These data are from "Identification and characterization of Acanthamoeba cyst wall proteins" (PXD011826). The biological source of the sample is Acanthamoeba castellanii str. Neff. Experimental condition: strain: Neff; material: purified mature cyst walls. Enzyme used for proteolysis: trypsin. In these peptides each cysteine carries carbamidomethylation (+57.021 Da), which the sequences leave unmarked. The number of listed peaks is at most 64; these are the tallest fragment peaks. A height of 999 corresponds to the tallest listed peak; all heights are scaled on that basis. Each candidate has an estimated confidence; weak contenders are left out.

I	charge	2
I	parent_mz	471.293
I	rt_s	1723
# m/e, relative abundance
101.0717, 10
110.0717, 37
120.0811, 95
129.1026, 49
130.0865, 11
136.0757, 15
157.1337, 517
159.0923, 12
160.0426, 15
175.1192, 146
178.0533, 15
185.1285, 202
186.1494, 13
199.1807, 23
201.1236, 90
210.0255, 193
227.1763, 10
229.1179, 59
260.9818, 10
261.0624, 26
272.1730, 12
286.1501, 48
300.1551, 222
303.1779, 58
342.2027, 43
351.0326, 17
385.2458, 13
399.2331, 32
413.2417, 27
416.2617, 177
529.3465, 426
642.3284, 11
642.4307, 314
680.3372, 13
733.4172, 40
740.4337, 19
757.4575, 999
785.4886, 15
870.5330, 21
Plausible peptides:
1. ALDILLQR (99%)
Mods: none | Molecular formula: C42H76N12O12 | Theoretical neutral mass: 940.5706 Da | Cleavages seen: 6 of 7 | Protein match: Cullinassociated and neddylation-dissociated 1, putative (ACA1_141950, L8HBC4) | Location: 578-585 | Species: Acanthamoeba castellanii | Precursor neutral mass: 940.571 Da | Residues the ladder does not order: A1-L2
Interpreted peaks: 175.1192 = y1 +R, 303.1779 = y2 +Q, 416.2617 = y3 +L, 529.3465 = y4 +L, 642.4307 = y5 +I, 757.4575 = y6 +D, 185.1285 = b2 +AL, 300.1551 = b3 +D, 413.2417 = b4 +I, 286.1501 = y2-NH3, 399.2331 = y3-NH3, 740.4337 = y6-NH3, 157.1337 = a2, 385.2458 = a4, 199.1807 = int(IL-CO), 201.1236 = int(LD-CO), 227.1763 = int(IL), 229.1179 = int(LD), 342.2027 = int(LDI), 101.0717 = Imm-Q